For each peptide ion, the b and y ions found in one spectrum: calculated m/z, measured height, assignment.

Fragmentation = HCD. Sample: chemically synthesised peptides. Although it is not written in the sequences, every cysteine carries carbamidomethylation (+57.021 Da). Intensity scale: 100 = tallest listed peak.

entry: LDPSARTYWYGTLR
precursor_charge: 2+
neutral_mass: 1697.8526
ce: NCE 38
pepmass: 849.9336
mz: [175.119,288.203,446.272,609.336,643.836,735.878,795.415,958.478,1059.526]
rel: [16.00,2.00,3.00,5.00,2.00,100.00,6.00,5.00,10.00]
ion: ["y1","y2","y4","y5","y10^2+","y12^2+","y6","y7","y8"]

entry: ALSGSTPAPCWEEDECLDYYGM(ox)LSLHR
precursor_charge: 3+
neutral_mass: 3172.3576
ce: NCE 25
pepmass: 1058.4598
mz: [175.119,185.128,272.160,312.178,329.182,416.214,425.262,496.753,512.294,517.262,578.284,625.378,685.352,829.435,992.498,1023.433,1116.472,1155.562,1245.014,1270.589,1280.532,1329.059,1379.583,1451.609,1495.125]
rel: [8.11,18.92,8.11,8.11,5.40,5.40,2.70,2.70,8.11,18.92,5.40,2.70,8.11,16.21,10.81,5.40,5.40,13.51,59.47,2.70,10.81,100.00,13.51,5.40,8.11]
ion: ["y1","b2","b3","y2","b4","b5","y3","y8^2+","y4","b6","y9^2+","y5","b8","y7","y8","y16^2+","y17^2+","y9","y19^2+","y10","y20^2+","y21^2+","y22^2+","y24^2+","y25^2+"]

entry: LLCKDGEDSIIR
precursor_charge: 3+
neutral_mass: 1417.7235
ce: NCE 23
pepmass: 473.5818
mz: [175.119,227.175,288.203,401.287,408.700,466.213,488.319,516.770,596.785,603.346,653.327,789.410,904.437]
rel: [1.00,12.00,4.00,3.00,2.00,2.00,5.00,5.00,100.00,6.00,31.01,2.00,4.00]
ion: ["y1","b2","y2","y3","b7^2+","b8^2+","y4","y9^2+","y10^2+","y5","y11^2+","y7","y8"]

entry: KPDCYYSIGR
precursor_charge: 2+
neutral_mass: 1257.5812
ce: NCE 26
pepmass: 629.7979
mz: [175.119,226.155,232.140,341.182,345.224,432.257,459.711,501.213,565.750,595.320,664.276,758.383,827.339,914.371,918.414,1027.455,1033.441,1084.477,1130.494]
rel: [6.00,34.01,6.00,23.00,2.00,9.00,1.00,3.00,100.00,16.00,3.00,16.00,4.00,3.00,46.00,5.00,56.98,4.00,93.99]
ion: ["y1","b2","y2","b3","y3","y4","y7^2+","b4","y9^2+","y5","b5","y6","b6","b7","y7","b8","y8","b9","y9"]

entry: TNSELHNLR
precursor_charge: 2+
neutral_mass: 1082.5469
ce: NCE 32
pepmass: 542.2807
mz: [175.119,216.098,270.156,288.203,303.130,326.698,391.219,402.246,432.173,434.735,491.757,539.305,545.257,652.389,682.315,781.432,796.358,868.464,909.442,982.506]
rel: [16.00,48.00,15.00,12.00,14.00,15.00,5.00,39.99,8.00,40.99,28.00,96.00,2.00,74.02,4.00,38.99,3.00,100.00,2.00,8.00]
ion: ["y1","b2","y4^2+","y2","b3","y5^2+","y6^2+","y3","b4","y7^2+","y8^2+","y4","b5","y5","b6","y6","b7","y7","b8","y8"]

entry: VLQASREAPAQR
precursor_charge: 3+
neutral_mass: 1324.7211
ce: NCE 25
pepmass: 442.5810
mz: [213.160,236.137,341.218,457.744,471.267,493.262,557.292,613.834]
rel: [9.00,2.00,1.00,4.00,6.00,23.00,100.00,28.00]
ion: ["b2","y4^2+","b3","y8^2+","y4","y9^2+","y10^2+","y11^2+"]

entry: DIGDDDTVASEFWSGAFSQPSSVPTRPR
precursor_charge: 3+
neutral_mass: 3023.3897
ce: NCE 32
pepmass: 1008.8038
mz: [175.119,229.118,272.172,286.140,313.690,401.167,450.257,498.783,516.194,606.328,626.373,631.221,679.862,715.381,732.268,743.892,787.408,812.474,880.447,953.982,996.559,1018.503,1062.019,1097.537,1147.072,1197.595,1211.649,1255.109,1312.622,1370.136,1398.647]
rel: [2.00,17.00,5.00,5.00,4.00,3.00,1.00,11.00,3.00,2.00,5.00,1.00,5.00,3.00,4.00,7.00,13.00,1.00,12.00,21.00,5.00,13.00,45.00,100.00,34.01,27.00,2.00,18.99,20.00,8.00,50.00]
ion: ["y1","b2","y2","b3","y5^2+","b4","y8^2+","y9^2+","b5","y11^2+","y5","b6","y12^2+","y13^2+","b7","y14^2+","y15^2+","y7","y16^2+","y17^2+","y9","y18^2+","y19^2+","y20^2+","y21^2+","y22^2+","y11","y23^2+","y24^2+","y25^2+","y26^2+"]

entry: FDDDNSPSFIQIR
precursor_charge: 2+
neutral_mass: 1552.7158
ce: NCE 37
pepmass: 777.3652
mz: [175.119,263.103,288.203,378.130,416.262,430.753,493.157,529.346,607.199,676.414,763.446,860.499,947.531,1061.574,1176.601,1291.628,1406.655]
rel: [16.00,14.00,9.00,7.00,18.01,2.00,6.00,14.00,1.00,10.00,15.00,100.00,27.00,15.00,5.00,5.00,2.00]
ion: ["y1","b2","y2","b3","y3","y7^2+","b4","y4","b5","y5","y6","y7","y8","y9","y10","y11","y12"]

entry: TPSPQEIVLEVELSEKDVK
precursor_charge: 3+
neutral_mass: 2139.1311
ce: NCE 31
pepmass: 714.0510
mz: [147.113,199.108,246.181,286.140,640.294,705.378,753.378,818.462,852.446,928.007,947.504,947.986,965.530,971.523,1046.573,1094.573,1175.615]
rel: [33.33,50.00,100.00,33.33,16.66,66.65,50.00,50.00,50.00,50.00,50.00,33.33,16.66,16.66,33.33,33.33,16.66]
ion: ["y1","b2","y2","b3","b6","y6","b7","y7","b8","y16^2+","y8","b17^2+","b9","y17^2+","y9","b10","y10"]

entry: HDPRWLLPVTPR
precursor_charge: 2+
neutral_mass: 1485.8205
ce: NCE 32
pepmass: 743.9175
mz: [253.093,569.341,617.875,981.588]
rel: [1.00,2.00,100.00,2.00]
ion: ["b2","y5","y10^2+","y8"]